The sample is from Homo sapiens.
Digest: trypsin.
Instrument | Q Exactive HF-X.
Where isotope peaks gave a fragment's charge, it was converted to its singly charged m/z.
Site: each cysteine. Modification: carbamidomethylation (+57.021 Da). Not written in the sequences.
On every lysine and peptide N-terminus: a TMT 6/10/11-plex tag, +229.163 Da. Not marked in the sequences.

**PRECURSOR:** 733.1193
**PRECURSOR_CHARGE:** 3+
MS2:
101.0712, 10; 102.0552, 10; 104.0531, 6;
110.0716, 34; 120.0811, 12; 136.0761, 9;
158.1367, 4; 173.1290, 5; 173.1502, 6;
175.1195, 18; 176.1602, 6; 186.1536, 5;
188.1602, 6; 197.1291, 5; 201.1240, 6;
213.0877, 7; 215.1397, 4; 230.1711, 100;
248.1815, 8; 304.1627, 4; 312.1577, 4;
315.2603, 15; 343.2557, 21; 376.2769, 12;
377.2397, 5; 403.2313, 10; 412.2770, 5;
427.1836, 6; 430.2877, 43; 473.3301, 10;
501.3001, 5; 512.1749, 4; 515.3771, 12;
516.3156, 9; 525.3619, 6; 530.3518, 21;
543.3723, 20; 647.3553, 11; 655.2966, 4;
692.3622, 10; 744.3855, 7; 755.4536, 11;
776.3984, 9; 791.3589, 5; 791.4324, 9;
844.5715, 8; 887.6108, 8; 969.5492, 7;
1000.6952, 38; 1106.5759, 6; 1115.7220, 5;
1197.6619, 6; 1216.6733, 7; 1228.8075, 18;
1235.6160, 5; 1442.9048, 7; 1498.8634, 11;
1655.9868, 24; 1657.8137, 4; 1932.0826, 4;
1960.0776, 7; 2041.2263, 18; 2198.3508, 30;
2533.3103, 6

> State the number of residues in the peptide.
It contains 14 residues.

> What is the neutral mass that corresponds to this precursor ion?
2196.336 Da, from (m/z − 1.00728) × 3.

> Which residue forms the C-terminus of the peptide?
Lysine, written K.

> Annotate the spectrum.
230.1711 cleaved tag, 430.2877 b2, 1000.6952 y5, 530.3518 y3, 343.2557 b1, 543.3723 b3, 1228.8075 y7, 315.2603 a1, 376.2769 y1, 515.3771 a3, 755.4536 b5, 473.3301 y2, 887.6108 y4, 1442.9048 y9, 969.5492 b7, 427.1836 internal PDVD, 525.3619 b3-H2O, 1197.6619 b9, 412.2770 b2-H2O, 1115.7220 y6, 312.1577 internal PDV, 655.2966 internal PDVDLD

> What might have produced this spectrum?
ISIPDVDLDLKGPK
Probability: 99%